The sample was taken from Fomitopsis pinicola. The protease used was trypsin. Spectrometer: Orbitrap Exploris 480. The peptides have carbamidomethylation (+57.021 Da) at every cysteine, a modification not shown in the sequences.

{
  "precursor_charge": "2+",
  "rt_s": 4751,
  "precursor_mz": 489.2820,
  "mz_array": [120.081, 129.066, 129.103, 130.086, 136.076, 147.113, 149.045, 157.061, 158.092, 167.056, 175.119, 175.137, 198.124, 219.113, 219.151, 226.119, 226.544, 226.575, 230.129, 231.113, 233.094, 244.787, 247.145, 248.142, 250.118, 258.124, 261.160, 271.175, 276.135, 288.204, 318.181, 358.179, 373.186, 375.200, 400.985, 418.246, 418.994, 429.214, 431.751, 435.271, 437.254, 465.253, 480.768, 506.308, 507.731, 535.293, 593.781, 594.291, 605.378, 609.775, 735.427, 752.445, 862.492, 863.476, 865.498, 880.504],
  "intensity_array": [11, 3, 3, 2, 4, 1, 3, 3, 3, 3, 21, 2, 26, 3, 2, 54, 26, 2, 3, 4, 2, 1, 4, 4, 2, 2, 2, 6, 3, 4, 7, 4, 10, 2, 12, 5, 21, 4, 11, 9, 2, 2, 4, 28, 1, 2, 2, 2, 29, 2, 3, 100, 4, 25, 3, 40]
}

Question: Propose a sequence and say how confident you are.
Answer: PQFVAFLR
Probability: 0.99

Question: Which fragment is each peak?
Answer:
mz,ion
120.081,immonium F
158.092,y1-NH3
175.119,y1
198.124,a2
219.113,internal AF
219.151,internal FV-CO
226.119,b2
247.145,internal FV
248.142,internal QF-CO
261.160,internal FL
271.175,y2-NH3
276.135,internal QF
288.204,y2
318.181,internal FVA
373.186,b3
375.200,internal QFV
418.246,y3-NH3
435.271,y3
465.253,internal FVAF
480.768,precursor-NH3++
506.308,y4
605.378,y5
752.445,y6
863.476,y7-NH3
880.504,y7